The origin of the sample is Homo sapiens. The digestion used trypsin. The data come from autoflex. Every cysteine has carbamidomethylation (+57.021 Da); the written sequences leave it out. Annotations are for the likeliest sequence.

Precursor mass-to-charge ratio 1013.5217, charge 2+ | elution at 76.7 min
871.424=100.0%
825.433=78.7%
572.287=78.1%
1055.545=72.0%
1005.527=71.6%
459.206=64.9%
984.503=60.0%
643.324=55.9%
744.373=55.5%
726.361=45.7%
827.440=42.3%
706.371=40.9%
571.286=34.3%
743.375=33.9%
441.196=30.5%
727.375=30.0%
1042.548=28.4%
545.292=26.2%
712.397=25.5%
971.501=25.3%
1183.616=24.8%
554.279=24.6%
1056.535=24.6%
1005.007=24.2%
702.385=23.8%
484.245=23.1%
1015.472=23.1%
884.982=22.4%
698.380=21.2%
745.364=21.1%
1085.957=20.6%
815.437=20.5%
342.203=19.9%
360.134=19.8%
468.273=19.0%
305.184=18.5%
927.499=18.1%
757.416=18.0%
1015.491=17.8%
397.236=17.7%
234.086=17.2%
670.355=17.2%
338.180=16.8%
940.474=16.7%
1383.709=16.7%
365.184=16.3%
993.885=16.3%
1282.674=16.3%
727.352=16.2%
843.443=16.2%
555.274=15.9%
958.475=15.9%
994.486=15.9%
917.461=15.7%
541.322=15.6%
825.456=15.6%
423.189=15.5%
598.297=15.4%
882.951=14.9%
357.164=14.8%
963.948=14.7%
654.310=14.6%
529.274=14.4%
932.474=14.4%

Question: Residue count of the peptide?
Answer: 19 residues in total.

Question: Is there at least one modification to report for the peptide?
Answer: None to report.

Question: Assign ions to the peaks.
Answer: 484.245 y4; 571.286 y5; 743.375 y7; 871.424 y8; 984.503 y9; 1055.545 y10; 1183.616 y11; 1282.674 y12; 1383.709 y13; 360.134 b3; 459.206 b4; 572.287 b5; 643.324 b6; 744.373 b7; 843.443 b8; 971.501 b9; 1042.548 b10; 940.474 b18^2; 825.456 y16-17^2; 441.196 b4-18; 554.279 b5-18; 726.361 b7-18; 825.433 b8-18; 1005.007 parent-17^2; 338.180 internal SHL

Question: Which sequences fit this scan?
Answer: EETVLATVQALQTASHLSQ 0.99

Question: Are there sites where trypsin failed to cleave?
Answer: It has none.

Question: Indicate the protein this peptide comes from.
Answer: Dolichyl-diphosphooligosaccharide--protein glycosyltransferase subunit 2 (RPN2, P04844), residues 155 to 173.